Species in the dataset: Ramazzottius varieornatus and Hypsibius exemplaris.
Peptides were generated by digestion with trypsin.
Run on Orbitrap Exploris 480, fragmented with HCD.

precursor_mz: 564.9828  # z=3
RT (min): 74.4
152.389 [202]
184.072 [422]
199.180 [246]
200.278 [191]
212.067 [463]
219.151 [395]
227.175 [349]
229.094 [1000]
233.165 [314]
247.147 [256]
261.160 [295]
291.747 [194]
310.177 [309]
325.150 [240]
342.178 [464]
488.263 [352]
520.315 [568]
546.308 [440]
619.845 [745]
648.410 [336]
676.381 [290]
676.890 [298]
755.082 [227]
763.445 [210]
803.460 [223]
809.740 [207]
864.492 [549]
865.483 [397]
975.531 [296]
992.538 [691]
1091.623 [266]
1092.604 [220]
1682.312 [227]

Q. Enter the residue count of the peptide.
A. Residue count: 14.

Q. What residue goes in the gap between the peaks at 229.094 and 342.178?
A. Observed 113.084, residue mass 113.084, matched to leucine or isoleucine (L/I).

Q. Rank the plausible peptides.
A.
1. NNLIFVQTDKPLYK (prob. 0.99)

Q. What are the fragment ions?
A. 199.180 [int(LI-28)] | 212.067 [b2-17] | 219.151 [int(FV-28)] | 227.175 [int(LI)] | 229.094 [b2] | 233.165 [int(IF-28)] | 247.147 [int(FV)] | 261.160 [int(IF)] | 310.177 [y2] | 325.150 [b3-17] | 342.178 [b3] | 488.263 [y8-17^2] | 520.315 [y4] | 546.308 [y9^2] | 619.845 [y10^2] | 648.410 [y5] | 676.381 [y11^2] | 763.445 [y6] | 864.492 [y7] | 975.531 [y8-17] | 992.538 [y8] | 1091.623 [y9]